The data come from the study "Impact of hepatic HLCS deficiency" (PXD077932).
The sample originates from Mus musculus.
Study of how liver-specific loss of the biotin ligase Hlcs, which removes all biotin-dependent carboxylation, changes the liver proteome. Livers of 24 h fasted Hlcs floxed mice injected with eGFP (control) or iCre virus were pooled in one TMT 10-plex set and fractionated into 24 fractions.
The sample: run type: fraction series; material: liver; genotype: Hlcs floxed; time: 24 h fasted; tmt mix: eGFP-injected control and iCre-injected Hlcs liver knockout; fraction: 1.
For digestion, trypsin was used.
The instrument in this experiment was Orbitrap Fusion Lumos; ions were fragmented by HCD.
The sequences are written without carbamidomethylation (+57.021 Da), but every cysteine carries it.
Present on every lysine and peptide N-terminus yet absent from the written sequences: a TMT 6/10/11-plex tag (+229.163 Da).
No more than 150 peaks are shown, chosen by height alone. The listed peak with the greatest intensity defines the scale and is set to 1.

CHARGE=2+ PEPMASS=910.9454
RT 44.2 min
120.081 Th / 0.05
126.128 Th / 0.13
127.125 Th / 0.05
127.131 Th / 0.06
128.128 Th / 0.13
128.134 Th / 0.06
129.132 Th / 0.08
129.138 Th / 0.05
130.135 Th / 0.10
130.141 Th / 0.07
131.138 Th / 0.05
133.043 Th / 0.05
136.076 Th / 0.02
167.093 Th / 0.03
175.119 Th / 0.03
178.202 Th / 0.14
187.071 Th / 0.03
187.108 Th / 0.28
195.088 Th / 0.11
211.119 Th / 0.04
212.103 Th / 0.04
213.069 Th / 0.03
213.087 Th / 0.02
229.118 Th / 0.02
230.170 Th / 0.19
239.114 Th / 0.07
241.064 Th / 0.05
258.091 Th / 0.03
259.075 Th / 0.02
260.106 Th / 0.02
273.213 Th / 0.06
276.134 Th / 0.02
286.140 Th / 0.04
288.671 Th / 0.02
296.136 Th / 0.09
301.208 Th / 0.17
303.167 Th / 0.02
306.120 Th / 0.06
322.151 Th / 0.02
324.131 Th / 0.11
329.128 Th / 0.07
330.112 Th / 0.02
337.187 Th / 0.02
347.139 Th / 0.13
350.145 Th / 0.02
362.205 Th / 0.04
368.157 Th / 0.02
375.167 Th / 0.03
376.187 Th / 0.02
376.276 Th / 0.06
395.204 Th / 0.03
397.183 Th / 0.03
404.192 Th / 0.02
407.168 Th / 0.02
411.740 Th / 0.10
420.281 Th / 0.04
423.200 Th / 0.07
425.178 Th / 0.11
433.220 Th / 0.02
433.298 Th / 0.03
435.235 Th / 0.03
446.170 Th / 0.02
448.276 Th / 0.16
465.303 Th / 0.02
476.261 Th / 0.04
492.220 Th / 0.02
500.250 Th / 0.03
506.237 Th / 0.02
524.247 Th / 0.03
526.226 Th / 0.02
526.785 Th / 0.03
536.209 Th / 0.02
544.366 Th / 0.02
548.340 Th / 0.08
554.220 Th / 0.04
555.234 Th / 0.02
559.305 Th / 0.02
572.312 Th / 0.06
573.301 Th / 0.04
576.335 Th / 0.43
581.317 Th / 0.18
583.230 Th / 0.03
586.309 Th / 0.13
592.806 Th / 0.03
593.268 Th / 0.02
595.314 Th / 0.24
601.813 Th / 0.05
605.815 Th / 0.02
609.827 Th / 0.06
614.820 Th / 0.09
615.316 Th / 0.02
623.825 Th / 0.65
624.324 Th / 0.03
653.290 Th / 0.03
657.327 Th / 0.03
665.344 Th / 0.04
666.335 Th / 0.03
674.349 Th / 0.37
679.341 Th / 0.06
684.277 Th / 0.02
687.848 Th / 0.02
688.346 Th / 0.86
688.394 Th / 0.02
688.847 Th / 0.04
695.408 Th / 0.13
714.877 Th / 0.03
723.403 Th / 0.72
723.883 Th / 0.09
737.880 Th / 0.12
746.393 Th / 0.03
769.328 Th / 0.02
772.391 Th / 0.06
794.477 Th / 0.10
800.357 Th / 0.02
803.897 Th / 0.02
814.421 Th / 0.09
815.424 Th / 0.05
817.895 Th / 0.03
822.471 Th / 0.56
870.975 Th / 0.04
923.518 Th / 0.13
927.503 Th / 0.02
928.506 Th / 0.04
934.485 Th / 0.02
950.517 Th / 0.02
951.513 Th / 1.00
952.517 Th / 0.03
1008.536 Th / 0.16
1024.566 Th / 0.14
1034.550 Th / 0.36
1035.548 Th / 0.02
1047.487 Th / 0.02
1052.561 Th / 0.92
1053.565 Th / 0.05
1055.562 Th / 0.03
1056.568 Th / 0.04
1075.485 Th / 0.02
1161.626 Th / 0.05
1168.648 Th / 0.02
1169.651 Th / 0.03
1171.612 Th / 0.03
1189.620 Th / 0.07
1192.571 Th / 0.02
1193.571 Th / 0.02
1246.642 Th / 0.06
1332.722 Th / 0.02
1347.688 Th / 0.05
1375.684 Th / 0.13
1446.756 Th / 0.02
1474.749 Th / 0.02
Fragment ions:
187.108	y_2 +PA
347.139	y_3 +C
769.328	y_7
301.208	b_1 +A
448.276	b_2 +F
576.335	b_3 +Q
723.403	b_4 +F
822.471	b_5 +V
951.513	b_6 +E
1052.561	b_7 +T
1189.620	b_8 +H
595.314	b_8++
1246.642	b_9 +G
623.825	b_9++
1375.684	b_10 +E
688.346	b_10++
1474.749	b_11 +V
737.880	b_11++
817.895	b_12++ +C
329.128	y_3-H2O
559.305	b_3-NH3
934.485	b_6-NH3
1034.550	b_7-H2O
1171.612	b_8-H2O
586.309	b_8-H2O++
614.820	b_9-H2O++
679.341	b_10-H2O++
273.213	a_1
420.281	a_2
548.340	a_3
695.408	a_4
794.477	a_5
923.518	a_6
1024.566	a_7
1161.626	a_8
1347.688	a_10
1446.756	a_11
167.093	HG-CO internal
187.071	GE internal
195.088	HG internal
211.119	TH-CO internal
229.118	VE internal
239.114	TH internal
258.091	CP internal
260.106	VC internal
276.134	FQ internal
286.140	GEV internal
296.136	THG internal
306.120	HGE-H2O internal
324.131	HGE internal
350.145	ETH-H2O internal
368.157	ETH internal
376.187	FVE internal
423.200	FQF internal
425.178	ETHG internal
446.170	GEVC internal
120.081	imm. F
133.043	imm. C(cam)
230.170	whole tag
126.128	reporter
127.125	reporter
127.131	reporter
128.128	reporter
128.134	reporter
129.132	reporter
129.138	reporter
130.135	reporter
130.141	reporter
131.138	reporter
615.316	b_9-H2O++ 13C
624.324	b_9++ 13C
688.847	b_10++ 13C
952.517	b_6 13C
1035.548	b_7-H2O 13C
1053.565	b_7 13C
Candidates, best first: {"AFQFVETHGEVCPA": 0.99}
PTMs: only the fixed ones; Mass error: -0.2 ppm; Explained intensity: 77%; Backbone bonds with an ion: 12 of 13; Measured neutral mass: 1819.876 Da; Termini: one end was not made by the enzyme; Stretches of unproven order: P13-A14